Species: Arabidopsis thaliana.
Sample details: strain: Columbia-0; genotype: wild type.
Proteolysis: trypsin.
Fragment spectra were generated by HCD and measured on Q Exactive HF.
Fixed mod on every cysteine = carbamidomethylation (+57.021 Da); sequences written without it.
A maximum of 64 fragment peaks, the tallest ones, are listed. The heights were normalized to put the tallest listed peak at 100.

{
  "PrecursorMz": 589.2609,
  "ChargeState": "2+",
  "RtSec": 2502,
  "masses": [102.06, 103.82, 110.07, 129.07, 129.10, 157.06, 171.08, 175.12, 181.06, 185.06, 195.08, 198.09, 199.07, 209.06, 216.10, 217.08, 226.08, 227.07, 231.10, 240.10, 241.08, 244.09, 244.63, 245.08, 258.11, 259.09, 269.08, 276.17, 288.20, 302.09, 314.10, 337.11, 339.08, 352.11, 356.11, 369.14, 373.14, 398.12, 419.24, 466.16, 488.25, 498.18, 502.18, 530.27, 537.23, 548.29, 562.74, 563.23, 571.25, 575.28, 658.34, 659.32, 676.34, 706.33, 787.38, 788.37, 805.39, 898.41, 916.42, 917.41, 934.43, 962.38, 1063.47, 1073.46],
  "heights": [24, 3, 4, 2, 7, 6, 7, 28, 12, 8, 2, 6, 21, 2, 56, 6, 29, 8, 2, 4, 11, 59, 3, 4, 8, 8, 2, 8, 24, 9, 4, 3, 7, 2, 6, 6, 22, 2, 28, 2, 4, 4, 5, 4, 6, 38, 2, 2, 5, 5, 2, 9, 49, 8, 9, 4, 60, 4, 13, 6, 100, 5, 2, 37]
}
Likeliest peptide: NEEEQEMLR [0.99]
Modified residues: none | Molecular formula: C46H76N14O20S | Calculated monoisotopic mass: 1176.5081 Da | Mass error: -0.7 ppm | Intensity explained: 73% | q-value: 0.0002 | Precursor neutral mass: 1176.507 Da
Peaks accounted for:
- immonium E, 102.06
- y1, 175.12
- a2, 216.10
- b2-H2O, 226.08
- b2-NH3, 227.07
- int. EE-CO, 231.10
- int. EQ-H2O, 240.10
- int. EE-H2O, 241.08
- b2, 244.09
- int. EQ, 258.11
- int. EE, 259.09
- y2, 288.20
- b3-NH3, 356.11
- b3, 373.14
- y3, 419.24
- b4, 502.18
- y4-H2O, 530.27
- y4, 548.29
- y5-H2O, 658.34
- y5-NH3, 659.32
- y5, 676.34
- y6-H2O, 787.38
- y6, 805.39
- y7-H2O, 916.42
- y7-NH3, 917.41
- y7, 934.43
- y8, 1063.47